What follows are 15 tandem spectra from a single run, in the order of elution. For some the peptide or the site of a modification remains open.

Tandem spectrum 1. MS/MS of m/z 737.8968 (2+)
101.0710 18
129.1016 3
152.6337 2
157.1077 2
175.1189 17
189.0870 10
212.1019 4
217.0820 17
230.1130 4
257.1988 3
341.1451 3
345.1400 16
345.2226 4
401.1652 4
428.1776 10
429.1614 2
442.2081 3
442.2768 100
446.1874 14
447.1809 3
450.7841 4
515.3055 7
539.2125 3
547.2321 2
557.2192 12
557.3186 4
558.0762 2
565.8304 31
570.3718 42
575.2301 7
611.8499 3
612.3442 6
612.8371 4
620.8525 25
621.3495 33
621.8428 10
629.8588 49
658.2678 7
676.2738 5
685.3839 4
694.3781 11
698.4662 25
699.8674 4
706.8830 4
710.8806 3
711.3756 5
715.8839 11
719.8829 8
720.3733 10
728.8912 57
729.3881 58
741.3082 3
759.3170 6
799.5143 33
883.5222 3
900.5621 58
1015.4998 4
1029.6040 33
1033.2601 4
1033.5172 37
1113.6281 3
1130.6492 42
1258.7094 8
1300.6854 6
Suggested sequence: SEQTETTKKPGLR - 99%
Modifications: none | Bond coverage: 11 of 12 | Species: Akkermansia muciniphila
Matched peaks: y1+ at 175.1189 | y3+ at 345.2226 | y4+ at 442.2768 | y5+ at 570.3718 | y6+ at 698.4662 | y7+ at 799.5143 | y8+ at 900.5621 | y8++ at 450.7841 | y9+ at 1029.6040 | y9++ at 515.3055 | y10+ at 1130.6492 | y10++ at 565.8304 | y11+ at 1258.7094 | y11++ at 629.8588 | y12++ at 694.3781 | b2+ at 217.0820 | b3+ at 345.1400 | b4+ at 446.1874 | b5+ at 575.2301 | b6+ at 676.2738 | b9+ at 1033.5172 | y1-H2O+ at 157.1077 | y10-NH3+ at 1113.6281 | y10-NH3++ at 557.3186 | y11-H2O++ at 620.8525 | y11-NH3++ at 621.3495 | b4-H2O+ at 428.1776 | b4-NH3+ at 429.1614 | b5-H2O+ at 557.2192 | b6-H2O+ at 658.2678 | b7-H2O+ at 759.3170 | b9-H2O+ at 1015.4998 | a2+ at 189.0870 | a5+ at 547.2321 | parent-H2O++ at 728.8912 | parent-NH3++ at 729.3881 | internal QT-H2O at 212.1019 | internal QT at 230.1130 | internal KK at 257.1988 | Q immonium at 101.0710

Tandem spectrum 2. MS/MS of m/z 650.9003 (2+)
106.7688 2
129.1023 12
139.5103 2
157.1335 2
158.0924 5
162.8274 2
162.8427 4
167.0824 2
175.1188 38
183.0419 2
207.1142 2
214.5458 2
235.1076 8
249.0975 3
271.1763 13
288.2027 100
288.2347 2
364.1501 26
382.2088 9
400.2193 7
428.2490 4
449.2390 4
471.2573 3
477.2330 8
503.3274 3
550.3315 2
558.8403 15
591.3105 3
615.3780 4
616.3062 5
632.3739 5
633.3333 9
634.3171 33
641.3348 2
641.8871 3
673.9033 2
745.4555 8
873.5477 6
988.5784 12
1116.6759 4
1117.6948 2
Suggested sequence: ALKDKIELSKR - 99%
Modifications: none | Bond coverage: 8 of 10 | Species: Akkermansia muciniphila
Matched peaks: y1+ at 175.1188 | y4+ at 503.3274 | y5+ at 632.3739 | y6+ at 745.4555 | y7+ at 873.5477 | y8+ at 988.5784 | y9+ at 1116.6759 | y9++ at 558.8403 | y10++ at 615.3780 | b4+ at 428.2490 | y1-NH3+ at 158.0924 | y9-NH3++ at 550.3315 | a2+ at 157.1335 | parent-H2O++ at 641.8871

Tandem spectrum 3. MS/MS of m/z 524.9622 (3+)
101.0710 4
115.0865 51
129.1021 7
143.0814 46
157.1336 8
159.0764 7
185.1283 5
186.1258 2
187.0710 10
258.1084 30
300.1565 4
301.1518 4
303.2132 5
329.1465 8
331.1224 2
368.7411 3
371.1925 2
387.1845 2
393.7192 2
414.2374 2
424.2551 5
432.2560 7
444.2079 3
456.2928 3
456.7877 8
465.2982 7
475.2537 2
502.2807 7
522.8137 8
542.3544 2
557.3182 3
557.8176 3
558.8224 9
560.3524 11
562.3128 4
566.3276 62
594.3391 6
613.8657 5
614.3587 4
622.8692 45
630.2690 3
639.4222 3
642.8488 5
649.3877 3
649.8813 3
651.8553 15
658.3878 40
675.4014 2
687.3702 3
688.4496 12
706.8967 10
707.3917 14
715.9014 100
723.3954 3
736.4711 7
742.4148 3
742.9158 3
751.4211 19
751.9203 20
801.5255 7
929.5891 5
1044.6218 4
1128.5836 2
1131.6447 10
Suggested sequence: AADALSDQLKKERK - 99%
Modifications: none | Bond coverage: 12 of 13 | Species: Akkermansia muciniphila
Matched peaks: y2+ at 303.2132 | y3+ at 432.2560 | y4+ at 560.3524 | y5+ at 688.4496 | y6+ at 801.5255 | y7+ at 929.5891 | y7++ at 465.2982 | y8+ at 1044.6218 | y8++ at 522.8137 | y9+ at 1131.6447 | y9++ at 566.3276 | y10++ at 622.8692 | y11++ at 658.3878 | y12++ at 715.9014 | y13++ at 751.4211 | b2+ at 143.0814 | b3+ at 258.1084 | b4+ at 329.1465 | y1-H2O+ at 129.1021 | y7-H2O++ at 456.2928 | y7-NH3++ at 456.7877 | y9-H2O++ at 557.3182 | y9-NH3++ at 557.8176 | y10-H2O++ at 613.8657 | y10-NH3++ at 614.3587 | y11-H2O++ at 649.3877 | y11-NH3++ at 649.8813 | y12-H2O++ at 706.8967 | y12-NH3++ at 707.3917 | y13-H2O++ at 742.4148 | b11-H2O++ at 562.3128 | a2+ at 115.0865 | a4+ at 301.1518 | internal AL-CO at 157.1336 | internal AD-CO at 159.0764 | internal AL at 185.1283 | internal AD at 187.0710 | internal DAL at 300.1565 | internal SDQ at 331.1224 | internal ADAL at 371.1925 | internal DALS at 387.1845 | internal LSDQ at 444.2079 | Q immonium at 101.0710 | y13-H2O++ 13C at 742.9158 | y13++ 13C at 751.9203

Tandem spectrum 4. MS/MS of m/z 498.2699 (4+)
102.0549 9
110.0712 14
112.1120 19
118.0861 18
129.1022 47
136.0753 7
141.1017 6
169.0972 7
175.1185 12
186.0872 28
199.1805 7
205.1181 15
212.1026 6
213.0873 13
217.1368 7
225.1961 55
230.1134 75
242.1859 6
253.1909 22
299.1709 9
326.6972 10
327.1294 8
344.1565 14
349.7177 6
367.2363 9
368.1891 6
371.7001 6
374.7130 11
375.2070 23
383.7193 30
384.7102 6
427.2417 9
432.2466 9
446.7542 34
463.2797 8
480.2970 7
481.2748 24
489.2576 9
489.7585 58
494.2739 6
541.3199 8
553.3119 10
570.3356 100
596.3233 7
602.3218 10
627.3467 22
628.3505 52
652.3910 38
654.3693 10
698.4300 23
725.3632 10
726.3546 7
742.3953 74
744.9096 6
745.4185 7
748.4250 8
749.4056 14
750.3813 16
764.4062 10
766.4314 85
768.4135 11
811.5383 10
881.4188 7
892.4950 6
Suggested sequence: RLIEDHKPLEKEPAESV - 90%
Modifications: none | Bond coverage: 6 of 16 | Species: Akkermansia muciniphila
Matched peaks: y1+ at 118.0861 | y2+ at 205.1181 | b5+ at 627.3467 | b6+ at 764.4062 | b7+ at 892.4950 | b7++ at 446.7542 | b12++ at 744.9096 | E immonium at 102.0549 | H immonium at 110.0712

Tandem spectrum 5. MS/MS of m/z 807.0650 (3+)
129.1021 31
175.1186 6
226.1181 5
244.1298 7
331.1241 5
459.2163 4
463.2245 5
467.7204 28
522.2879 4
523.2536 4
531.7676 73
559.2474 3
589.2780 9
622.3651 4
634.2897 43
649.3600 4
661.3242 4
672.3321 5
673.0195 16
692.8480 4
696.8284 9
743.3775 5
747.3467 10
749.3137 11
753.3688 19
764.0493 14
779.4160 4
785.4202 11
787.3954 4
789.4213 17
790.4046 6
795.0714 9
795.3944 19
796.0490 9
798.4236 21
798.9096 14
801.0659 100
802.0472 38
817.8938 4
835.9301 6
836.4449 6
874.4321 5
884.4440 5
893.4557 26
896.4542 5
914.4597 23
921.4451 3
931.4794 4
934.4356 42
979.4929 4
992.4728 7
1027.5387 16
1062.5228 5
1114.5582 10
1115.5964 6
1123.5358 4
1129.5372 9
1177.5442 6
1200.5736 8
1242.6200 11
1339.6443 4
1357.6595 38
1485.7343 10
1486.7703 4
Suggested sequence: EASDRILELSQDKKGDGNGSSGR - 99%
Modifications: none | Bond coverage: 14 of 22 | Species: Akkermansia muciniphila
Matched peaks: y1+ at 175.1186 | y5+ at 463.2245 | y7+ at 634.2897 | y8+ at 749.3137 | y10+ at 934.4356 | y10++ at 467.7204 | y11+ at 1062.5228 | y11++ at 531.7676 | y12+ at 1177.5442 | y12++ at 589.2780 | y14++ at 696.8284 | y15++ at 753.3688 | y16++ at 817.8938 | y17++ at 874.4321 | y22+++ at 764.0493 | b5+ at 559.2474 | b6+ at 672.3321 | b7+ at 785.4202 | b8+ at 914.4597 | b9+ at 1027.5387 | b10+ at 1114.5582 | b11+ at 1242.6200 | b12+ at 1357.6595 | b13+ at 1485.7343 | b13++ at 743.3775 | b15++ at 835.9301 | b16++ at 893.4557 | y10-NH3++ at 459.2163 | y11-NH3++ at 523.2536 | b8-H2O+ at 896.4542 | b12-H2O+ at 1339.6443 | b14-H2O++ at 798.4236 | b14-NH3++ at 798.9096 | b16-H2O++ at 884.4440 | parent-H2O+++ at 801.0659 | internal DK at 244.1298 | internal SQD at 331.1241

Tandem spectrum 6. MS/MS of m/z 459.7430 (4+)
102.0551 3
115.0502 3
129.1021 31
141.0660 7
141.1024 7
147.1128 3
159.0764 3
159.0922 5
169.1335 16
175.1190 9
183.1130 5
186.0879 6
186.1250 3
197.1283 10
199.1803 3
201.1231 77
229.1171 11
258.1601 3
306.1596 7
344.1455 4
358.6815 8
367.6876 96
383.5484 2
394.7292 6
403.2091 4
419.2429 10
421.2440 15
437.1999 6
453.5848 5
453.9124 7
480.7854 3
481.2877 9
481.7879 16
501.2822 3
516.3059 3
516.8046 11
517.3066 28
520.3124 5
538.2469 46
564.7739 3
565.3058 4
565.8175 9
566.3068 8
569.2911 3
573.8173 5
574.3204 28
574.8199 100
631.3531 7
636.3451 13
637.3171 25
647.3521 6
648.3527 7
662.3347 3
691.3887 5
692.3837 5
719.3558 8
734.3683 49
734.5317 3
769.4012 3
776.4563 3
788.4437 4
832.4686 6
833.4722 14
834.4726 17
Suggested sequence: IWVNGKEMKNPQTYK - 90%
Modifications: none | Bond coverage: 4 of 14 | Species: Akkermansia muciniphila
Matched peaks: y1+ at 147.1128 | y5+ at 636.3451 | y11++ at 662.3347 | y12++ at 719.3558 | y1-H2O+ at 129.1021 | E immonium at 102.0551 | W immonium at 159.0922
Likely co-fragmented peptide: GGAPVTMMR, charge 2, m/z 460.23; its peaks: b2+ at 115.0502 | y1+ at 175.1190 | b3+ at 186.0879 | y2+ at 306.1596 | y3+ at 437.1999 | y4+ at 538.2469 | y5+ at 637.3171 | y6+ at 734.3683

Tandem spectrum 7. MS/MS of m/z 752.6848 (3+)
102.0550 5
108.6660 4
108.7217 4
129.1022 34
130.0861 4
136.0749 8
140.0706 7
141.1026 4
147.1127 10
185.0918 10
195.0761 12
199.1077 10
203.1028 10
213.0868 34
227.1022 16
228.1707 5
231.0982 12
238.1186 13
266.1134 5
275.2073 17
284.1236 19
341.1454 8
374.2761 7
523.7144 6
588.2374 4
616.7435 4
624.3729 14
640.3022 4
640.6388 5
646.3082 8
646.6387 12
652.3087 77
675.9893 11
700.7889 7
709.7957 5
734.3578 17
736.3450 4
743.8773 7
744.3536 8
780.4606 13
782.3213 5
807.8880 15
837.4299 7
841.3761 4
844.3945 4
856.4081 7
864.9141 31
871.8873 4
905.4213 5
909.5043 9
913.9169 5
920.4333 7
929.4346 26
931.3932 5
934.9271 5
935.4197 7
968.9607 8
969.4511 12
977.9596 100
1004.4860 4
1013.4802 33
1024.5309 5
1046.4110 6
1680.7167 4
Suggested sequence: ETAPENFGRDDDEGVSYVKK - 99%
Modifications: none | Bond coverage: 13 of 19 | Species: Akkermansia muciniphila
Matched peaks: y1+ at 147.1127 | y2+ at 275.2073 | y3+ at 374.2761 | y5+ at 624.3729 | y7+ at 780.4606 | y8+ at 909.5043 | y9+ at 1024.5309 | y13++ at 734.3578 | y14++ at 807.8880 | y15++ at 864.9141 | y16++ at 929.4346 | y17++ at 977.9596 | y17+++ at 652.3087 | y18++ at 1013.4802 | y18+++ at 675.9893 | b2+ at 231.0982 | y1-H2O+ at 129.1022 | y1-NH3+ at 130.0861 | y15-NH3++ at 856.4081 | y16-H2O++ at 920.4333 | y17-H2O++ at 968.9607 | y17-NH3++ at 969.4511 | b2-H2O+ at 213.0868 | b3-H2O+ at 284.1236 | a1+ at 102.0550 | a2+ at 203.1028 | internal PE-CO at 199.1077 | internal PE at 227.1022 | internal VK at 228.1707 | internal PEN at 341.1454 | Y immonium at 136.0749

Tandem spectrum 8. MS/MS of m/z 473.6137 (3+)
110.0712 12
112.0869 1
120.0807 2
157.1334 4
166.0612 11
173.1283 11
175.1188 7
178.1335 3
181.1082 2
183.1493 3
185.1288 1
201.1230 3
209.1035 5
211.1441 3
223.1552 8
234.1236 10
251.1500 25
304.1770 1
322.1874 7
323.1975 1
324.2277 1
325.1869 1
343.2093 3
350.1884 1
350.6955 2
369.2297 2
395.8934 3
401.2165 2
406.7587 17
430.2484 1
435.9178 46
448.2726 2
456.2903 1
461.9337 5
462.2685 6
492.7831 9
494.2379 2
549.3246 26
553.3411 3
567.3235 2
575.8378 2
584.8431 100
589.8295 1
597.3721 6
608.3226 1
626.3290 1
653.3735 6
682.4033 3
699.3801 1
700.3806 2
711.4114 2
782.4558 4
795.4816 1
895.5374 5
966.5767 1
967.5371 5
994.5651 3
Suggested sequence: LHAIGDLSRIPAR - 70% / LHAIGDLSRLPAR - 30%
I/L variants: identical fragment masses.
Matched peaks (top candidate): y1+ at 175.1188 | y3+ at 343.2093 | y4+ at 456.2903 | y7++ at 406.7587 | y9++ at 492.7831 | y10++ at 549.3246 | y11++ at 584.8431 | y12++ at 653.3735 | y12+++ at 435.9178 | b2+ at 251.1500 | b3+ at 322.1874 | y6-NH3+ at 682.4033 | y7-NH3+ at 795.4816 | y9-NH3+ at 967.5371 | y11-H2O++ at 575.8378 | b3-H2O+ at 304.1770 | a2+ at 223.1552 | internal AI-CO at 157.1334 | internal LS-CO at 173.1283 | internal HA-CO at 181.1082 | internal IP-CO at 183.1493 | internal AI at 185.1288 | internal LS at 201.1230 | internal HA at 209.1035 | internal IP at 211.1441 | H immonium at 110.0712 | R-NH3 immonium at 112.0869

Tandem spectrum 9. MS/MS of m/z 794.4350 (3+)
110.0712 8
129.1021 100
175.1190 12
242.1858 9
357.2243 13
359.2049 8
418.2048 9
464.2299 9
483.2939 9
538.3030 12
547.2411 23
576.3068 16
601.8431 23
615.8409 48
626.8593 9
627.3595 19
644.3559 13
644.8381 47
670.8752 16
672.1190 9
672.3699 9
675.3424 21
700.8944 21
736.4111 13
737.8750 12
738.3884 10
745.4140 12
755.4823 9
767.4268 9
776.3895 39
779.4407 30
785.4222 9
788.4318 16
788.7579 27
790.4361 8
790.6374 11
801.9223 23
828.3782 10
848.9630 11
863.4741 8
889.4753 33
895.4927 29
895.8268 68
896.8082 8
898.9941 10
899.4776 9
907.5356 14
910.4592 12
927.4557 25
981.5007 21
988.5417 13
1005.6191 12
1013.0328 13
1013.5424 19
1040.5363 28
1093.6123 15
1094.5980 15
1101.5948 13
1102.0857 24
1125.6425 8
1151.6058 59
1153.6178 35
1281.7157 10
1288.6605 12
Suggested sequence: SLRPLPDKWHGLADKEVTYR - 90%
Modifications: none | Bond coverage: 10 of 19 | Species: Akkermansia muciniphila
Matched peaks: y1+ at 175.1190 | y4+ at 538.3030 | y7+ at 910.4592 | y8+ at 981.5007 | y10+ at 1151.6058 | y10++ at 576.3068 | y11+ at 1288.6605 | y11++ at 644.8381 | y12++ at 737.8750 | y13++ at 801.9223 | y17++ at 1013.0328 | b3+ at 357.2243 | b7+ at 779.4407 | b8+ at 907.5356 | b9+ at 1093.6123 | b10++ at 615.8409 | b11++ at 644.3559 | b12++ at 700.8944 | b13++ at 736.4111 | b15-H2O++ at 848.9630 | b18-H2O++ at 1013.5424 | parent-H2O+++ at 788.4318 | parent-NH3+++ at 788.7579 | H immonium at 110.0712

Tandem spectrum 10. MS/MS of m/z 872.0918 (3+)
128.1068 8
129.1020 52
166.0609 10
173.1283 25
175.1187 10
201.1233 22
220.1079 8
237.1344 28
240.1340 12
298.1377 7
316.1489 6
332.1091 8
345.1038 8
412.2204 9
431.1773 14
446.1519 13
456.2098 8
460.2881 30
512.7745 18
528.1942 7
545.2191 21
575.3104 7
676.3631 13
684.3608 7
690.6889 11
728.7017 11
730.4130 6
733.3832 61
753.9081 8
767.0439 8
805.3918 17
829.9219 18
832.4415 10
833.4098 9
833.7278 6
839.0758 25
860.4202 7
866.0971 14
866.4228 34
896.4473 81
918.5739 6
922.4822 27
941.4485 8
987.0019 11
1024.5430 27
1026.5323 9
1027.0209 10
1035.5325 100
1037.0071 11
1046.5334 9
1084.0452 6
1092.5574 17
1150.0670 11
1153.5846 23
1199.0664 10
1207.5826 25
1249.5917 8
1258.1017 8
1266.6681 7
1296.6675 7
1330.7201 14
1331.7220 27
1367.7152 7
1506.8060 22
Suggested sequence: VTDDNPEGKYQTLEKYGTDLTAR - 99%
Modifications: none | Bond coverage: 18 of 22 | Species: Akkermansia muciniphila
Matched peaks: y1+ at 175.1187 | y4+ at 460.2881 | y5+ at 575.3104 | y6+ at 676.3631 | y7+ at 733.3832 | y8+ at 896.4473 | y9+ at 1024.5430 | y9++ at 512.7745 | y10+ at 1153.5846 | y11+ at 1266.6681 | y12+ at 1367.7152 | y12++ at 684.3608 | y14++ at 829.9219 | y16++ at 922.4822 | y17++ at 987.0019 | y18++ at 1035.5325 | y19++ at 1092.5574 | y20++ at 1150.0670 | y20+++ at 767.0439 | y21++ at 1207.5826 | y21+++ at 805.3918 | y22++ at 1258.1017 | b2+ at 201.1233 | b3+ at 316.1489 | b4+ at 431.1773 | b5+ at 545.2191 | b16++ at 941.4485 | y18-H2O++ at 1026.5323 | y18-NH3++ at 1027.0209 | y19-NH3++ at 1084.0452 | y21-NH3++ at 1199.0664 | y22-NH3++ at 1249.5917 | b3-H2O+ at 298.1377 | b5-NH3+ at 528.1942 | a2+ at 173.1283 | parent-H2O+++ at 866.0971 | parent-NH3+++ at 866.4228 | internal TDD at 332.1091 | internal DDN at 345.1038 | internal PEGK at 412.2204 | internal TDDN at 446.1519

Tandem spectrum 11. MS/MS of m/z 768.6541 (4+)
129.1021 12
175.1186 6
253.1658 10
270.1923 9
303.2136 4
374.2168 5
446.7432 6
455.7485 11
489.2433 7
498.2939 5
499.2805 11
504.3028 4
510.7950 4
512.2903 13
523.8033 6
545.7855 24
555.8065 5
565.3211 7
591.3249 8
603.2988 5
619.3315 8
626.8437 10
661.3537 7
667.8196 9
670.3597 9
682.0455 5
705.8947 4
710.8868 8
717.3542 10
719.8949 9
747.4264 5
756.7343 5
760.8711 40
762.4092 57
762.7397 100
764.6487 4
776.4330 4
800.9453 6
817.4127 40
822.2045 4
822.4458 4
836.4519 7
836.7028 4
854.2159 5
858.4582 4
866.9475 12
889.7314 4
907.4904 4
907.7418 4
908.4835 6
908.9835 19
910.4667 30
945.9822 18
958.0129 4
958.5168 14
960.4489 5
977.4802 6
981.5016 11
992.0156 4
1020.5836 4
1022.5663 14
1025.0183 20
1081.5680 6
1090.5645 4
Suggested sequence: LRPHDKYLSAASVISVEDIPAEDYRAR - 99%
Modifications: none | Bond coverage: 19 of 26 | Species: Akkermansia muciniphila
Matched peaks: y1+ at 175.1186 | y4+ at 565.3211 | y8+ at 977.4802 | y8++ at 489.2433 | y9+ at 1090.5645 | y9++ at 545.7855 | y10++ at 603.2988 | y11++ at 667.8196 | y12++ at 717.3542 | y13++ at 760.8711 | y14++ at 817.4127 | y15++ at 866.9475 | y16++ at 910.4667 | y17++ at 945.9822 | y18++ at 981.5016 | y19++ at 1025.0183 | y20++ at 1081.5680 | b2+ at 270.1923 | b4+ at 504.3028 | b5+ at 619.3315 | b6+ at 747.4264 | b6++ at 374.2168 | b7++ at 455.7485 | b8++ at 512.2903 | b9++ at 555.8065 | b10++ at 591.3249 | b11++ at 626.8437 | b12++ at 670.3597 | b13++ at 719.8949 | b14++ at 776.4330 | b18+++ at 661.3537 | y8-NH3+ at 960.4489 | b2-NH3+ at 253.1658 | b7-H2O++ at 446.7432 | b13-H2O++ at 710.8868

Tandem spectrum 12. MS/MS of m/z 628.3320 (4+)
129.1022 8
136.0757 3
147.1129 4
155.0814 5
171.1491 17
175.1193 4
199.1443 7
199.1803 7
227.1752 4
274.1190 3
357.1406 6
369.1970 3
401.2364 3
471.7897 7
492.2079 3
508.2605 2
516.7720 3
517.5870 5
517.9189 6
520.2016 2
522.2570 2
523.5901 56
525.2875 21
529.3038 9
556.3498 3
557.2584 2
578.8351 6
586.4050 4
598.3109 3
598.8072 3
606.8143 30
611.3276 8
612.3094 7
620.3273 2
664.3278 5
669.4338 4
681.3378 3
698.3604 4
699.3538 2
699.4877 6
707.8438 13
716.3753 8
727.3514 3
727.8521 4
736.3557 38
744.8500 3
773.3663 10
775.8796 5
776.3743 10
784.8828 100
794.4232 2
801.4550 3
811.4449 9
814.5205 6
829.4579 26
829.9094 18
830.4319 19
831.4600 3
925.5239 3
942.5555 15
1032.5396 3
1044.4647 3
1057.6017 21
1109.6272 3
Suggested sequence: SWNKLSLIPGSDYPQIADRHGR - 90%
Modifications: none | Bond coverage: 11 of 21 | Species: Akkermansia muciniphila
Matched peaks: y1+ at 175.1193 | y3+ at 369.1970 | y9++ at 525.2875 | y10++ at 606.8143 | y11++ at 664.3278 | y12++ at 707.8438 | y13++ at 736.3557 | y14++ at 784.8828 | y14+++ at 523.5901 | b2+ at 274.1190 | b6+ at 716.3753 | b7+ at 829.4579 | b8+ at 942.5555 | y9-NH3+ at 1032.5396 | y9-NH3++ at 516.7720 | y10-NH3++ at 598.3109 | y13-H2O++ at 727.3514 | y13-NH3++ at 727.8521 | y14-H2O++ at 775.8796 | y14-NH3++ at 776.3743 | b5-H2O+ at 611.3276 | b5-NH3+ at 612.3094 | b6-H2O+ at 698.3604 | b6-NH3+ at 699.3538 | b7-H2O+ at 811.4449 | b8-NH3+ at 925.5239 | internal PG at 155.0814 | internal LI-CO at 199.1803 | internal LI at 227.1752 | internal PGSD at 357.1406 | internal PGSDY at 520.2016 | Y immonium at 136.0757 | y10-NH3++ 13C at 598.8072
Likely co-fragmented peptide: VVDGADIGRLLK, charge 2, m/z 628.37; its peaks: y1+ at 147.1129 | b2+ at 199.1443 | b6+ at 557.2584 | y5+ at 586.4050 | y6+ at 699.4877 | y7+ at 814.5205 | y10+ at 1057.6017 | b11+ at 1109.6272

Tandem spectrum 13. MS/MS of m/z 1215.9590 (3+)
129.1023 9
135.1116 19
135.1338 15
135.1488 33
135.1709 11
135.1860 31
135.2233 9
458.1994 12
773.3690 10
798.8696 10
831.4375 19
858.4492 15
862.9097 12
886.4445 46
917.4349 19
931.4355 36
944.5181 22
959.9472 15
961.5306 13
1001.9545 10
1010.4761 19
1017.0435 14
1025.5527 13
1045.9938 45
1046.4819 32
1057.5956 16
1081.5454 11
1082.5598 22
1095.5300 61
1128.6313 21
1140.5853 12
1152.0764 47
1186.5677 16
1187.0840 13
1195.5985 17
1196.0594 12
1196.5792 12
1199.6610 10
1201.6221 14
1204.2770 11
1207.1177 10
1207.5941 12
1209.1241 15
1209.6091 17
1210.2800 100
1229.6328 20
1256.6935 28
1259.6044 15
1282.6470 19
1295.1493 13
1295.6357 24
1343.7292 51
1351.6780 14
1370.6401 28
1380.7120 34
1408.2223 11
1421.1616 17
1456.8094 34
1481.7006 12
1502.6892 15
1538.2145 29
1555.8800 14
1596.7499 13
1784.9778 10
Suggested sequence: LREEMNIPVFHDDQHGTAVISGAALLNAAELTGR - 99%
Modifications: none | Bond coverage: 20 of 33 | Species: Akkermansia muciniphila
Matched peaks: y8+ at 831.4375 | y9+ at 944.5181 | y10+ at 1057.5956 | y11+ at 1128.6313 | y12+ at 1199.6610 | y13+ at 1256.6935 | y14+ at 1343.7292 | y15+ at 1456.8094 | y16+ at 1555.8800 | y19+ at 1784.9778 | y20++ at 961.5306 | y21++ at 1025.5527 | y23++ at 1140.5853 | y24++ at 1209.1241 | y25++ at 1282.6470 | y27++ at 1380.7120 | b6+ at 773.3690 | b7+ at 886.4445 | b9+ at 1082.5598 | b10+ at 1229.6328 | b12+ at 1481.7006 | b13+ at 1596.7499 | b13++ at 798.8696 | b14++ at 862.9097 | b15++ at 931.4355 | b16++ at 959.9472 | b17++ at 1010.4761 | b18++ at 1045.9938 | b19++ at 1095.5300 | b20++ at 1152.0764 | b21++ at 1195.5985 | b23++ at 1259.6044 | b24++ at 1295.1493 | b25++ at 1351.6780 | b26++ at 1408.2223 | y21-NH3++ at 1017.0435 | b17-NH3++ at 1001.9545 | b21-H2O++ at 1186.5677 | b21-NH3++ at 1187.0840 | a7+ at 858.4492 | parent-NH3+++ at 1210.2800

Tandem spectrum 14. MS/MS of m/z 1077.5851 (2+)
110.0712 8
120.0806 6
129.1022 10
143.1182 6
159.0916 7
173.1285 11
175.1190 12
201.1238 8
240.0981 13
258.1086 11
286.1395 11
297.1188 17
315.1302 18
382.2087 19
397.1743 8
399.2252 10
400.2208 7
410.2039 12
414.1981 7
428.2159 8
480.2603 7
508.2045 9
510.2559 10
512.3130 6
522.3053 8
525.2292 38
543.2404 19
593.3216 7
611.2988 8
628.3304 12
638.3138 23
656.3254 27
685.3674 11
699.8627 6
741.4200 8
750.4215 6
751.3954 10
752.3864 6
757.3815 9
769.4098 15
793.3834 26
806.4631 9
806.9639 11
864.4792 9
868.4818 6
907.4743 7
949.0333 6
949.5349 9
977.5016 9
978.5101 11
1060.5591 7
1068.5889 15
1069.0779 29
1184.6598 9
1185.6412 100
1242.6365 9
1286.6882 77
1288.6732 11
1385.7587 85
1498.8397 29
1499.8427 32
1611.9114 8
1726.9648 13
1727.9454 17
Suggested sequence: EQGIDLIVTPQFKYYLAR - 99%
Modifications: none | Bond coverage: 11 of 17 | Species: Akkermansia muciniphila
Matched peaks: y1+ at 175.1190 | y4+ at 522.3053 | y5+ at 685.3674 | y9+ at 1185.6412 | y9++ at 593.3216 | y10+ at 1286.6882 | y11+ at 1385.7587 | y12+ at 1498.8397 | y13++ at 806.4631 | y14+ at 1726.9648 | y16++ at 949.0333 | b2+ at 258.1086 | b3+ at 315.1302 | b4+ at 428.2159 | b5+ at 543.2404 | b6+ at 656.3254 | b7+ at 769.4098 | b8+ at 868.4818 | b2-H2O+ at 240.0981 | b3-H2O+ at 297.1188 | b4-H2O+ at 410.2039 | b5-H2O+ at 525.2292 | b6-H2O+ at 638.3138 | b7-H2O+ at 751.3954 | b7-NH3+ at 752.3864 | a4+ at 400.2208 | a6+ at 628.3304 | a7+ at 741.4200 | parent-H2O++ at 1068.5889 | parent-NH3++ at 1069.0779 | internal VT-CO at 173.1285 | internal VT at 201.1238 | internal GID at 286.1395 | internal GIDL at 399.2252 | internal QGID at 414.1981 | F immonium at 120.0806 | y13++ 13C at 806.9639 | y16++ 13C at 949.5349 | y12+ 13C at 1499.8427

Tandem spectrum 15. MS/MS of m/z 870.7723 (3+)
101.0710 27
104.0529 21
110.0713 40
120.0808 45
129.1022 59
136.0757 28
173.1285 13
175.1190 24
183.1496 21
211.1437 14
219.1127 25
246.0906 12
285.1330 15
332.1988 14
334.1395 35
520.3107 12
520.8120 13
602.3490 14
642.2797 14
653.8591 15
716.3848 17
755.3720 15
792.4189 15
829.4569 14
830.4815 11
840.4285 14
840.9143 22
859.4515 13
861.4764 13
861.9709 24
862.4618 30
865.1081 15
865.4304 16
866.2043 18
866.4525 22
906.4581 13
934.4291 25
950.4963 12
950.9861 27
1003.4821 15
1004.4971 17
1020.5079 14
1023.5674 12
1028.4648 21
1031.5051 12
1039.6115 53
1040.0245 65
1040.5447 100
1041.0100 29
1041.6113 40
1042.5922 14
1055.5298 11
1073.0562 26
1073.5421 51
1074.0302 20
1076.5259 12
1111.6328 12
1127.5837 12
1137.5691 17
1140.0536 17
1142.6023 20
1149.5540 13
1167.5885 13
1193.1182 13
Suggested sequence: FALAEPGNIYNRLMNPTADVFEK - 90%
Modifications: none | Bond coverage: 6 of 22 | Species: Akkermansia muciniphila
Matched peaks: y8+ at 906.4581 | y9+ at 1020.5079 | y18++ at 1040.0245 | y20++ at 1140.0536 | b2+ at 219.1127 | b3+ at 332.1988 | b10+ at 1076.5259 | y1-H2O+ at 129.1022 | y9-NH3+ at 1003.4821 | y14-H2O++ at 840.4285 | y14-NH3++ at 840.9143 | y18-NH3++ at 1031.5051 | parent-NH3+++ at 865.1081 | M immonium at 104.0529 | F immonium at 120.0808 | Y immonium at 136.0757
Likely co-fragmented peptide: HFLEDIKDGVYDGYVDMGIQAAPILNPAMRK, charge 4, m/z 869.94; its peaks: b2+ at 285.1330 | y5+ at 602.3490 | y6+ at 716.3848 | b6+ at 755.3720 | y9+ at 1039.6115

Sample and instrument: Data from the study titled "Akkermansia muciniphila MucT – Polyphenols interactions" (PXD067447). The sample originates from Akkermansia muciniphila ATCC BAA-835. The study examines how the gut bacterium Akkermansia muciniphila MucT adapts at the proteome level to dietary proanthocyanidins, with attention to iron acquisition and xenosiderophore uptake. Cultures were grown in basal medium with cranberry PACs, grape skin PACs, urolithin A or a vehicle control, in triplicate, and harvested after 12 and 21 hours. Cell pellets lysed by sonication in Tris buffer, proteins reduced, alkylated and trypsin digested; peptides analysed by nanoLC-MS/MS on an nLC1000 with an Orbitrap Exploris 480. Sample conditions: strain: MucT (ATCC BAA-835); material: cells; medium: basal medium; treatment: vehicle control; time: 21 h. Enzyme: trypsin. Peptides were fragmented with HCD and the spectra were recorded on Orbitrap Exploris 480.